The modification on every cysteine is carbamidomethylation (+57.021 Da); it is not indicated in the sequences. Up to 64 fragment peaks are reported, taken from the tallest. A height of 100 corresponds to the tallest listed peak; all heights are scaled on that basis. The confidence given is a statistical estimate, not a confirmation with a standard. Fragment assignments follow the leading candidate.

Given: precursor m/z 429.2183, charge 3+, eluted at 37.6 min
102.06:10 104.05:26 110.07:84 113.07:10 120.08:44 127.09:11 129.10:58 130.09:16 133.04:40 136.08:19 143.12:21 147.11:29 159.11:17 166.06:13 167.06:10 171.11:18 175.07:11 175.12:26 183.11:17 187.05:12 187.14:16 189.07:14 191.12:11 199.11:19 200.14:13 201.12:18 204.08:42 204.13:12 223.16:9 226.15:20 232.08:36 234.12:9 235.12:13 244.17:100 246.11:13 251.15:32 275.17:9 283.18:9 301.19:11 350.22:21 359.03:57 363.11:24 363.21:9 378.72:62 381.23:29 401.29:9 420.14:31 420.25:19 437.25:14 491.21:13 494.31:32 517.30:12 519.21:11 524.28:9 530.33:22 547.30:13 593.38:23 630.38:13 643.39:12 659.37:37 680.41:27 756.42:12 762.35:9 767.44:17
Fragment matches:
mz,ion
147.11,y1+ +K
244.17,y2+ +P
381.23,y3+ +H
191.12,y3++
494.31,y4+ +I
593.38,y5+ +V
680.41,y6+ +S
767.44,y7+ +S
232.08,b2+ +CA
363.11,b3+ +M
420.14,b4+ +G
519.21,b5+ +V
129.10,y1-H2O+
130.09,y1-NH3+
226.15,y2-H2O+
363.21,y3-H2O+
133.04,a1+
204.08,a2+
491.21,a5+
175.07,int(SS)
189.07,int(MG)
223.16,int(IH-CO)
235.12,int(HP)
251.15,int(IH)
350.22,int(VIH)
437.25,int(SVIH)
104.05,immonium M
110.07,immonium H
Proposed peptide: CAMGVSSVIHPK
Confidence in the match: confident
Could also be: none close
PTMs: only the fixed ones
Chemical formula: C54H92N16O16S2
Theoretical neutral mass: 1284.6319 Da
Matched intensity: 55%
Bond coverage: 10 of 11
Taxon: Homo sapiens
Observed mass: 1284.633 Da
Specificity: one end was not made by the enzyme
Order taken from the database: C1-A2

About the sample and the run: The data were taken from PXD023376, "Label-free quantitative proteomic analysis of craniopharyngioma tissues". The sample is from Homo sapiens. The proteins had been digested by trypsin. For these measurements the instrument was Q Exactive Plus and fragmentation was done by HCD.